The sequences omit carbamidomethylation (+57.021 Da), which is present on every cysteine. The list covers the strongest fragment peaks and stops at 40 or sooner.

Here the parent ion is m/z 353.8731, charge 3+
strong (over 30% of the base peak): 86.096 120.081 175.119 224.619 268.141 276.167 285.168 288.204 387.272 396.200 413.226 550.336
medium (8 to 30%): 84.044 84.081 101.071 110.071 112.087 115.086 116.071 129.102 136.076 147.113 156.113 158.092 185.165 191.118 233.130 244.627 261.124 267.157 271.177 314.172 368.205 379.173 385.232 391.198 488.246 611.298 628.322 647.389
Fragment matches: 84.04 -> Imm-Q-NH3 | 86.10 -> Imm-L/I | 101.07 -> a1+ | 112.09 -> Imm-R-NH3 | 136.08 -> Imm-Y | 158.09 -> y1-NH3+ | 175.12 -> y1+ | 233.13 -> internal PY-CO | 261.12 -> internal PY | 267.16 -> b2-H2O+ | 268.14 -> b2-NH3+ | 271.18 -> y2-NH3+ | 285.17 -> b2+ | 288.20 -> y2+ | 385.23 -> a3+ | 387.27 -> y3+ | 396.20 -> b3-NH3+ | 413.23 -> b3+ | 550.34 -> y4+ | 647.39 -> y5+
Match: QRQPYVIR 99%
Chemical formula: C47H78N16O12 | Theoretical neutral mass: 1058.5985 Da | Share of listed intensity explained: 66% | Backbone bonds with an ion: 6 of 7 | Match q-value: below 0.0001 | Residues whose order the peaks leave open: Q1-R2

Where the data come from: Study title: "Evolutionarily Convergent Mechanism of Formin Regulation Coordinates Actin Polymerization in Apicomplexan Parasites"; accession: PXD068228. The sample was obtained from Toxoplasma gondii ME49. Sample conditions: strain: ME49; extract: in-gel tryptic digest. Digest: trypsin. Instrument used: Orbitrap Eclipse.